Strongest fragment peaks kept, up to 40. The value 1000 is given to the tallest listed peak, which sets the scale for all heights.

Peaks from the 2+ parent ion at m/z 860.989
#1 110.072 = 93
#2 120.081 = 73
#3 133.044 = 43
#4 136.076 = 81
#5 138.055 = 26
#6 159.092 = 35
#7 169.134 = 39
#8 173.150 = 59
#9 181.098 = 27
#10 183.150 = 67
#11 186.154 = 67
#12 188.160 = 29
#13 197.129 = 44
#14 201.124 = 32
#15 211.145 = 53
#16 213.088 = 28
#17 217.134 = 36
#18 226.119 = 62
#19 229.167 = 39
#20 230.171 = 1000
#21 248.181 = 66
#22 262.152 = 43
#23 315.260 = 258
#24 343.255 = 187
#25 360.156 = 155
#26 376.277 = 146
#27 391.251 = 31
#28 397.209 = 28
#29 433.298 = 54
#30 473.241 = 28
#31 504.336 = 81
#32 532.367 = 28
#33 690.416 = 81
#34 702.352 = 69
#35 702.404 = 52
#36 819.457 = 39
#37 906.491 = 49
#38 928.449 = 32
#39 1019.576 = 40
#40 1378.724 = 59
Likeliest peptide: [TMT6plex]-IPFN[Deamidated]LSEWQK[TMT6plex]
Assignment confidence: very high, 99%
Modifications: a TMT 6/10/11-plex tag on the N-terminus, deamidation on N4 and a TMT 6/10/11-plex tag on K10; Monoisotopic mass: 1719.9602 Da; Share of listed intensity explained: 66%; Protein's organism: Mus musculus; Neutral mass: 1719.963 Da
Annotation:
ion	m/z
whole tag	230.171
a1	315.260
b1	343.255
int. PFN[Deamidated]	360.156
y1	376.277
y2	504.336
y3	690.416
F immonium	120.081
y9	1378.724
b4	702.404
y5	906.491
y6	1019.576
y4	819.457
W immonium	159.092
int. PFN[Deamidated]L	473.241

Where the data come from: Sample organism: Mus musculus. Islet proteins digested, TMT labeled, sequential TiO2 enrichment of phosphopeptides and formerly sialylated N-linked glycopeptides; LC-MS/MS on Orbitrap Fusion Lumos and Q Exactive HF. The sample: strain: C57BL/6J; material: pancreatic islets.